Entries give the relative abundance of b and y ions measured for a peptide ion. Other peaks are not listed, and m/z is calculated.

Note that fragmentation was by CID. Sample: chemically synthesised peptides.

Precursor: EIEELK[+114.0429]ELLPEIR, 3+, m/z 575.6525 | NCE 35
243.134 2 b2
257.653 13 y4++
288.203 3 y2
314.195 4 y5++
372.177 2 b3
417.246 2 y3
435.258 1 y7++
501.219 1 b4
514.298 100 y4
549.787 3 b8++
556.327 5 y8++
606.330 10 b9++
612.869 3 y9++
614.303 5 b5
627.382 14 y5
677.390 2 y10++
740.466 3 y6
741.912 6 y11++
856.441 1 b6
869.509 1 y7
1098.568 2 b8
1211.652 1 b9

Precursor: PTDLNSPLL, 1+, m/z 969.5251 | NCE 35
314.135 24 b3
342.239 29 y3
427.219 27 b4
429.271 16 y4
541.262 51 b5
543.314 11 y5
628.294 100 b6
656.398 8 y6
725.346 14 b7
771.425 13 y7
838.430 63 b8
872.472 3 y8

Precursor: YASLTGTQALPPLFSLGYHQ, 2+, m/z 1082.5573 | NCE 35
504.220 1 y4
704.336 3 y6
786.414 1 y14++
822.399 1 b8
851.405 3 y7
893.436 3 b9
965.507 1 y18++
1006.520 17 b10
1061.542 2 y9
1158.594 100 y10
1271.678 9 y11
1313.710 1 b13
1342.715 6 y12
1460.778 1 b14
1470.774 1 y13
1628.843 2 y15

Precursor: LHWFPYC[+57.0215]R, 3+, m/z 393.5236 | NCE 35
168.078 2 y2++
175.119 12 y1
219.118 2 b3++
251.150 5 b2
292.653 5 b4++
298.136 100 y4++
335.150 74 y2
341.179 50 b5++
371.671 10 y5++
422.711 31 b6++
437.230 5 b3
464.710 3 y6++
498.213 64 y3
502.726 2 b7++
533.240 1 y7++
584.298 82 b4
595.266 39 y4
681.351 12 b5
844.414 1 b6

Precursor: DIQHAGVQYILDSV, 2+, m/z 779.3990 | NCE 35
320.145 4 y3
433.229 9 y4
494.236 1 b4
506.746 7 b9++
546.313 8 y5
563.288 30 b10++
565.273 4 b5
619.830 16 b11++
622.294 2 b6
665.344 5 y12++
677.344 35 b12++
709.377 11 y6
721.363 100 b7
837.435 9 y7
849.421 23 b8
936.504 2 y8
993.525 1 y9
1012.485 27 b9
1064.562 1 y10
1125.569 58 b10
1201.621 2 y11
1238.653 27 b11
1353.680 7 b12

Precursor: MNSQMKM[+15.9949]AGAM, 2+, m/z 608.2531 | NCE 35
221.095 10 y2
246.091 14 b2
278.117 6 y3
312.646 7 y6++
333.123 6 b3
349.154 8 y4
360.662 41 b6++
378.166 1 y7++
434.180 2 b7++
442.195 4 y8++
461.181 13 b4
469.698 9 b8++
485.711 18 y9++
496.189 14 y5
498.209 7 b9++
533.728 100 b10++
542.733 18 y10++
592.222 43 b5
624.284 31 y6
720.317 8 b6
755.325 24 y7
867.352 11 b7
883.383 12 y8
938.389 41 b8
970.415 30 y9
995.411 13 b9
1066.448 18 b10
1084.458 6 y10

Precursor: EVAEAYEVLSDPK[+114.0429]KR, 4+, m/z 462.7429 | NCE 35
175.119 1 y1
229.118 2 b2
253.149 2 y5+++
282.159 12 y6+++
300.155 2 b3
319.854 5 y7+++
321.706 10 y4++
352.877 32 y8+++
379.219 5 y5++
395.891 10 y9+++
422.735 29 y6++
429.198 5 b4
450.245 19 y10+++
473.925 64 y11+++
479.277 100 y7++
500.235 11 b5
516.939 35 y12+++
528.812 91 y8++
540.618 41 y13+++
545.352 1 y3
558.618 2 b14+++
573.641 5 y14+++
593.333 62 y9++
642.405 1 y4
663.298 9 b6
674.865 2 y10++
710.383 8 y11++
774.904 4 y12++
792.341 9 b7
891.409 3 b8

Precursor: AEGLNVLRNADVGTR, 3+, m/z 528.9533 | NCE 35
175.119 2 y1
201.087 5 b2
258.108 2 b3
333.188 6 y3
371.193 2 b4
427.248 4 b8++
432.257 8 y4
444.736 4 y8++
484.270 4 b9++
485.235 2 b5
501.278 22 y9++
519.788 6 b10++
547.283 11 y5
550.812 6 y10++
577.302 7 b11++
584.304 2 b6
607.834 14 y11++
618.321 3 y6
626.836 7 b12++
664.376 5 y12++
692.886 100 y13++
697.388 1 b7
732.363 4 y7
757.408 3 y14++

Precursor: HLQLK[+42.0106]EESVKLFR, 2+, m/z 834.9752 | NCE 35
251.150 17 b2
322.187 14 y2
375.237 2 y6++
379.209 4 b3
396.224 1 b6++
435.271 17 y3
439.758 1 y7++
492.293 20 b4
504.280 2 y8++
553.796 2 b9++
563.366 26 y4
589.332 6 y9++
617.843 3 b10++
645.874 8 y10++
662.435 24 y5
674.385 10 b11++
709.904 32 y11++
749.467 38 y6
766.446 100 y12++
791.441 48 b6
878.509 73 y7
920.484 19 b7
1007.552 50 y8
1106.584 17 b9
1177.658 69 y9
1234.679 10 b10
1290.742 46 y10
1347.763 8 b11
1418.800 63 y11
1494.832 10 b12
1531.884 5 y12

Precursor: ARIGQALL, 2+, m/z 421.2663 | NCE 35
132.102 11 y1
228.146 7 b2
245.186 8 y2
299.177 4 b6++
316.223 4 y3
355.719 100 b7++
398.251 8 b4
444.282 1 y4
501.303 3 y5
526.310 9 b5
597.347 21 b6
614.387 12 y6
710.431 59 b7